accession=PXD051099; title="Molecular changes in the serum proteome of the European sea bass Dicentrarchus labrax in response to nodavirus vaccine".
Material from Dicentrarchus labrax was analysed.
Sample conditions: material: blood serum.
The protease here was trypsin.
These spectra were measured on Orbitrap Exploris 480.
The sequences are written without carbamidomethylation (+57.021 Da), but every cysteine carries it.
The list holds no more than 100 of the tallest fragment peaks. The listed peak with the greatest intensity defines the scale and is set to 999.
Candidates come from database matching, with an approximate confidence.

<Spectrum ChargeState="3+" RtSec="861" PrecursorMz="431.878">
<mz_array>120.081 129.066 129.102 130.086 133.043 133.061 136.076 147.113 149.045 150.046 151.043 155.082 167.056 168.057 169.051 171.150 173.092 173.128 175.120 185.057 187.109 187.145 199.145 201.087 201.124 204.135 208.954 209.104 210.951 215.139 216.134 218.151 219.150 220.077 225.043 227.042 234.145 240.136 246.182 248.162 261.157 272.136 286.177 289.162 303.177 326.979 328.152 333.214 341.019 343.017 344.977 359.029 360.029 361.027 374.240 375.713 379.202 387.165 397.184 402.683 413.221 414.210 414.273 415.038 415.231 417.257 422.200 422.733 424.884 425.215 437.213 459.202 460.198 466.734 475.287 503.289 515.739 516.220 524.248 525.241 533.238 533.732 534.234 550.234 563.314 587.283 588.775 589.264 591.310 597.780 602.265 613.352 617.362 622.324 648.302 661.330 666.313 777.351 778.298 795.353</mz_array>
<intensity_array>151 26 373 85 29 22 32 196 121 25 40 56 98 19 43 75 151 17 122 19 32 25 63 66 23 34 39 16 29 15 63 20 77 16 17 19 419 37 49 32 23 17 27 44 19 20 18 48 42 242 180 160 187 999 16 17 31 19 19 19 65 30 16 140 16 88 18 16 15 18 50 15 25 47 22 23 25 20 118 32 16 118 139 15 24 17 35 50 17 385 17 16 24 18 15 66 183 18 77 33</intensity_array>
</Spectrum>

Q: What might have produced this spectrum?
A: VFDRN[Deamidated]EDNRK - 95%

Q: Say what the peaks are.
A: 120.081: immonium F | 129.102: y1-H2O | 130.086: y1-NH3 | 147.113: y1 | 219.150: a2 | 417.257: y3 | 466.734: y7^2 | 515.739: y8-NH3^2 | 524.248: y8^2 | 588.775: y9-H2O^2 | 589.264: y9-NH3^2 | 597.780: y9^2 | 661.330: y5

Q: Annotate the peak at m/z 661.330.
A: Ion y5 is the peak at m/z 661.330: the last 5 residues (EDNRK), charge 1+.

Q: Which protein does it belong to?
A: Vitellogenin domain-containing protein (pum2, A0A8C4GTF6), residues 275 to 284.

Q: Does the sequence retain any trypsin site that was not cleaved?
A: Total missed: 2 (after R4 and R9).

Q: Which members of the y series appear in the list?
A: y1, y3, y5, y7, y8 and y9.